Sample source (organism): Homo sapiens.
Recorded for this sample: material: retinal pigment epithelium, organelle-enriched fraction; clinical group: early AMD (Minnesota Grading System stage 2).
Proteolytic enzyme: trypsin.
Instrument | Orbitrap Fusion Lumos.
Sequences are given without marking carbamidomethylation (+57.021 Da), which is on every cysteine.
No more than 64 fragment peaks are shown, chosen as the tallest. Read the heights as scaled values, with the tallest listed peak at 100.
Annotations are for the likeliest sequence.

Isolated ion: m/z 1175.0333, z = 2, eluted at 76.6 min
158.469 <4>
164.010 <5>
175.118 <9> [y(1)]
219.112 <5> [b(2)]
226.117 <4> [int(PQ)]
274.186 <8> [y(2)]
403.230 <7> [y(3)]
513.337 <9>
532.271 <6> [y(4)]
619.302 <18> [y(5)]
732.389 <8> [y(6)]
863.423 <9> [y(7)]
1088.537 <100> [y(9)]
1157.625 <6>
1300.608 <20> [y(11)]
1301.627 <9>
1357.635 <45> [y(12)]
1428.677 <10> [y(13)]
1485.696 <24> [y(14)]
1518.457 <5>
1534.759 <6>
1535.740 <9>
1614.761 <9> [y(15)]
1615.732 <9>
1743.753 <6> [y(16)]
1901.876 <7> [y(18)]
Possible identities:
* AFAGTGTEEGAGPDPQMLSEEVR (high)
Modified residues: none
Formula: C98H153N27O38S
Theoretical neutral mass: 2348.0591 Da
Mass error: -3.0 ppm
Explained intensity: 82%
Backbone bonds with an ion: 16 of 22
Species: Homo sapiens
Neutral mass: 2348.052 Da
Stretches of unproven order: A1-F2, A3-T5, G6-T7, P13-D14, P15-Q16